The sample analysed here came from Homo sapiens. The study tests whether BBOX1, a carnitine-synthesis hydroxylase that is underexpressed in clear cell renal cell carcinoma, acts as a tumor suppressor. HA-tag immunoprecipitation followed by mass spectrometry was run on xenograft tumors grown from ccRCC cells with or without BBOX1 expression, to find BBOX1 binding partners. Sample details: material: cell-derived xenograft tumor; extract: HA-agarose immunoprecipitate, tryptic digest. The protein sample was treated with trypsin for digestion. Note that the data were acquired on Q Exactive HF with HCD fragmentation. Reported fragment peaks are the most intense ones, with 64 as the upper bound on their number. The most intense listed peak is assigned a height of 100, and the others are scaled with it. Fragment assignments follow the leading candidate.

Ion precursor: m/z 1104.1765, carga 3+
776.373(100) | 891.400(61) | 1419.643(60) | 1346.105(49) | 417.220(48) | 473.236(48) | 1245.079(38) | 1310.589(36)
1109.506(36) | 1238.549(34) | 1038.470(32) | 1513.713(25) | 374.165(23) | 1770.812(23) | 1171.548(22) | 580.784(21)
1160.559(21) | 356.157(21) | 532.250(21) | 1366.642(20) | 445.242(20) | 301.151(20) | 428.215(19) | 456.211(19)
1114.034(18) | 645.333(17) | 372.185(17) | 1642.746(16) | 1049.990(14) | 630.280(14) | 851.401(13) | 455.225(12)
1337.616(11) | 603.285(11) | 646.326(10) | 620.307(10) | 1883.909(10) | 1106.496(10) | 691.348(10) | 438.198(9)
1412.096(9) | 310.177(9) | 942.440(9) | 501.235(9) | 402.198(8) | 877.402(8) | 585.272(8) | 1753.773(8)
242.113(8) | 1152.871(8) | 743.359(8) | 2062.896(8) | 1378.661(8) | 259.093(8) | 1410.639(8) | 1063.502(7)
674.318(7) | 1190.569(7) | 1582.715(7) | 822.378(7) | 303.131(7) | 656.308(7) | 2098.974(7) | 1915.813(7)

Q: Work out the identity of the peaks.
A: 417.220 (y3 +QNR), 532.250 (y4 +D), 645.333 (y5 +I), 776.373 (y6 +M), 891.400 (y7 +N(deam)), 1038.470 (y8 +F), 1109.506 (y9 +A), 1238.549 (y10 +E), 1366.642 (y11 +K), 1513.713 (y12 +F), 1642.746 (y13 +E), 1770.812 (y14 +Q), 1883.909 (y15 +I), 942.440 (y15²⁺), 2098.974 (y17 +SQ), 1049.990 (y17²⁺), 1114.034 (y18²⁺ +Q), 1171.548 (y19²⁺ +D), 1245.079 (y20²⁺ +F), 1310.589 (y21²⁺ +M), 1346.105 (y22²⁺ +A), 1419.643 (y23²⁺ +F), 374.165 (b4), 473.236 (b5 +V), 620.307 (b6 +F), 691.348 (b7 +A), 822.378 (b8 +M), 1753.773 (y14-NH3), 877.402 (y14-NH3²⁺), 1337.616 (y22-NH3²⁺), 1410.639 (y23-H2O²⁺), 242.113 (b3-H2O), 356.157 (b4-H2O), 455.225 (b5-H2O), 456.211 (b5-NH3), 603.285 (b6-NH3), 674.318 (b7-NH3), 445.242 (a5), 301.151 (int(SNV)), 303.131 (int(TSN)), 402.198 (int(TSNV))

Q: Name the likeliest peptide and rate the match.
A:
1. ATSNVFAMFDQSQIQEFKEAFN(deam)MIDQNR: 0.99

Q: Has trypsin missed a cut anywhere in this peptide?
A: It contains 1, located after K18.

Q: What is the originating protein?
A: Myosin regulatory light polypeptide 9 (MYL9, P24844), residues 18 to 45 (not unique: other genes encoding it, 2).

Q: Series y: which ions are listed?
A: y3, y4, y5, y6, y7, y8, y9, y10, y11, y12, y13, y14, y15, y17, y18, y19, y20, y21, y22 and y23.